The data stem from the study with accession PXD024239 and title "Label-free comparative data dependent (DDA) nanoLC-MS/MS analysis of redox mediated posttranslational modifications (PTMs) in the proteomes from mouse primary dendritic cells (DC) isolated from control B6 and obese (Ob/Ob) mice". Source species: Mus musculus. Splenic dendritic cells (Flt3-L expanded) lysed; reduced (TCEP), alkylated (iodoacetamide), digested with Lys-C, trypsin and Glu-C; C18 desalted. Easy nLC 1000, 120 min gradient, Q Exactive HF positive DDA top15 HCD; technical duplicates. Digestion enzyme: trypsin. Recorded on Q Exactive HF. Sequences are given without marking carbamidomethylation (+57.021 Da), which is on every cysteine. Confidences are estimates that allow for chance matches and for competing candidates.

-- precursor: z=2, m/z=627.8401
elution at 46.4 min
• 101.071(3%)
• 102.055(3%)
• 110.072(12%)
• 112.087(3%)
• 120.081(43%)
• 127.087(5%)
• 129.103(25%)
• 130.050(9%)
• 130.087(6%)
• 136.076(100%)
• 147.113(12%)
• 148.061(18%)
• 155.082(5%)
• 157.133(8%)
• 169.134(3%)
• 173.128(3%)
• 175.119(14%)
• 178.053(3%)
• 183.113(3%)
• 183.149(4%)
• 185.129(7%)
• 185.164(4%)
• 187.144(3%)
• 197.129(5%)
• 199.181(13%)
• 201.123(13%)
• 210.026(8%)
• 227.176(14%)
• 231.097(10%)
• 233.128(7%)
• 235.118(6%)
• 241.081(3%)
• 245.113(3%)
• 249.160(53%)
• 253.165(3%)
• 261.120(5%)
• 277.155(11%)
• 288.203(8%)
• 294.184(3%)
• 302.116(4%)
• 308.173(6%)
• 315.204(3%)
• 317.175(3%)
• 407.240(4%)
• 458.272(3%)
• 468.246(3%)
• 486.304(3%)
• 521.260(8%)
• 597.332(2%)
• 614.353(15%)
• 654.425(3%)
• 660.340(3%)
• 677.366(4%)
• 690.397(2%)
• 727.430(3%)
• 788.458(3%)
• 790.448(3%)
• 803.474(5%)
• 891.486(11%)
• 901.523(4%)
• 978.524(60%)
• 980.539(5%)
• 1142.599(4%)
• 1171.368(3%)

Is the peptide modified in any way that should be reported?
No.

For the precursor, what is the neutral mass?
Using (m/z − 1.00728) × 2, the mass is 1253.666 Da.

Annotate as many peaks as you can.
| m/z | ion |
|---|---|
| 102.055 | E immonium |
| 112.087 | R-NH3 immonium |
| 130.050 | y1-H2O |
| 136.076 | Y immonium |
| 148.061 | y1 |
| 249.160 | a2 |
| 277.155 | b2 |
| 407.240 | b7-H2O(2+) |
| 458.272 | internal STIR |
| 521.260 | y4 |
| 660.340 | y5-NH3 |
| 677.366 | y5 |
| 790.448 | y6 |
| 891.486 | y7 |
| 978.524 | y8 |

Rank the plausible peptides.
LYSTIRPYLE
Probability: 99%
Could also be: none

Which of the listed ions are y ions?
y1, y4, y5, y6, y7 and y8.

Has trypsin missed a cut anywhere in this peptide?
Zero missed sites.

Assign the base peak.
For m/z 136.076, the assignment is Y immonium: the immonium ion of tyrosine.